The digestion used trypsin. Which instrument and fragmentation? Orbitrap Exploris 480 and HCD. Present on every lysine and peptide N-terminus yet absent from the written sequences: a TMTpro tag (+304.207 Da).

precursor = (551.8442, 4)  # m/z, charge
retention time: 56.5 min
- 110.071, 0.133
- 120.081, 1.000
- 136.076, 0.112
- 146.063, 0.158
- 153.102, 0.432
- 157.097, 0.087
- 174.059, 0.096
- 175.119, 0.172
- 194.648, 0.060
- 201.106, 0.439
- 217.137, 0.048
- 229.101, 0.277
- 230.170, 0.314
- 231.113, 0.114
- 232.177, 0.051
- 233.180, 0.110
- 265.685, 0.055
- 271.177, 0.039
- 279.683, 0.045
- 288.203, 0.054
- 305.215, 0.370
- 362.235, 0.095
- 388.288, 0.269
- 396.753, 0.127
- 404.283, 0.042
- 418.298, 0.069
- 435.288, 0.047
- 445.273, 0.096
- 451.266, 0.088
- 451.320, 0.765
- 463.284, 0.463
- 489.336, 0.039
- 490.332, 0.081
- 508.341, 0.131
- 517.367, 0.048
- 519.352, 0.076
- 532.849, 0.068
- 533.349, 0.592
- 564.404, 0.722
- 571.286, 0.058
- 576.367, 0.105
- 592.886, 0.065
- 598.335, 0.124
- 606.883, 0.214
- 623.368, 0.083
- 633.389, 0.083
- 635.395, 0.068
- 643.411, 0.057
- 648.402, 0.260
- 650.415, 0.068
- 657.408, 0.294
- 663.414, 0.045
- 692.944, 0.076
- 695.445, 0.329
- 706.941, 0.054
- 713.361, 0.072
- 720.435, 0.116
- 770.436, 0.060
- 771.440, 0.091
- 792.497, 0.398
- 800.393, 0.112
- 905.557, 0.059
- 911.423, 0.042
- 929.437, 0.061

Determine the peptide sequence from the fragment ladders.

Precursor m/z = 551.8442, charge = 4+, neutral mass = 2203.348 Da.

y series from the C-terminal end, starting value H2O + H+ (19.018):
y1 451.320: +432.302 = K(+304.21)
y2 564.404: +113.084 = L/I
y3 695.445: +131.041 = M
y4 792.497: +97.052 = P
The whole peptide (MH+) lies 1411.86 above the last y ion, matching a stretch that the mass alone does not identify

Starting from a proton (1.007), the b series reads from the N-terminus:
b1 362.235: +361.228 = G with the terminal +304.21
b2 463.284: +101.049 = T
b3 576.367: +113.083 = L/I
b4 633.389: +57.022 = G

The complement of y 792.497 lies 779.48 from b 633.389: a stretch that the mass alone does not identify

Putting the steps together: GTLG[gap 779.48]PMLK. This is not a full sequence. Each L may be isoleucine.

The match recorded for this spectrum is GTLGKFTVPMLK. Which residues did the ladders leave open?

779.48: K(tmtpro)FTV, 779.487 by calculation
Whole peptide: calculated 2203.358 Da, measured 2203.348.

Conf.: 99%
Fragment ions: 120.081 immonium F, 451.320 y1, 564.404 y2, 533.349 b5++, 463.284 b2, 201.106 int PM-CO, 792.497 y4, 305.215 intact tag, 695.445 y3, 657.408 b7++, 229.101 int PM, 648.402 b7-H2O++, 606.883 b6++, 396.753 y4++, 576.367 b3, 445.273 b2-H2O, 362.235 b1, 633.389 b4, 490.332 int GK, 706.941 b8++, 435.288 a2